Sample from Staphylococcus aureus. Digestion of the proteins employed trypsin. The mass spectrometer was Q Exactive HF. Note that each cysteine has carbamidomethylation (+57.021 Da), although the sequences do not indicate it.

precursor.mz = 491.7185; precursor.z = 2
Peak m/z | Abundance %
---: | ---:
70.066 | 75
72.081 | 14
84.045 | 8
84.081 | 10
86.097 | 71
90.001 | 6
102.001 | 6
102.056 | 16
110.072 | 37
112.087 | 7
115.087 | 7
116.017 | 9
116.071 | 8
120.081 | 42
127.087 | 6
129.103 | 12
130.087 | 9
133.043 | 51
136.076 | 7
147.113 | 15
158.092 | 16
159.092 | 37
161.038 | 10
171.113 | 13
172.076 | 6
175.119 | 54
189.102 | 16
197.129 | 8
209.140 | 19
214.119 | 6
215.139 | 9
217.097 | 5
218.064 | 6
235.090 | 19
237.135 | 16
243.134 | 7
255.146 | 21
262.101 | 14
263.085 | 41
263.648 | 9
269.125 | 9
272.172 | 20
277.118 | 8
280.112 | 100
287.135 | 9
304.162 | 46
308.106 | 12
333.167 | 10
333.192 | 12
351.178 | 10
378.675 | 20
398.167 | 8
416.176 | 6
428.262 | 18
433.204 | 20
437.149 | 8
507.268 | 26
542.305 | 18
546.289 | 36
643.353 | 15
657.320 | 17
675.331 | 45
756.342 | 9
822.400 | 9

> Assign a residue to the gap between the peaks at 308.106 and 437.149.
The gap is 129.043, which matches glutamate (E), residue mass 129.043.

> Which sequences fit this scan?
CFEIEER (0.99)

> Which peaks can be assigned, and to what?
84.045: immonium E-18
86.097: immonium L/I
102.056: immonium E
112.087: immonium R-17
120.081: immonium F
133.043: a1
158.092: y1-17
175.119: y1
215.139: int EI-28
243.134: int EI
277.118: int FE
280.112: a2
287.135: y2-17
304.162: y2
308.106: b2
416.176: y3-17
433.204: y3
437.149: b3
546.289: y4
657.320: y5-18
675.331: y5
822.400: y6
Another precursor seems to contribute: HVNVGLGGPTNGVPR [z=3] - b2 237.135, y2 272.172, b3 351.178, y4 428.262, b5 507.268, y5 542.305, y6 643.353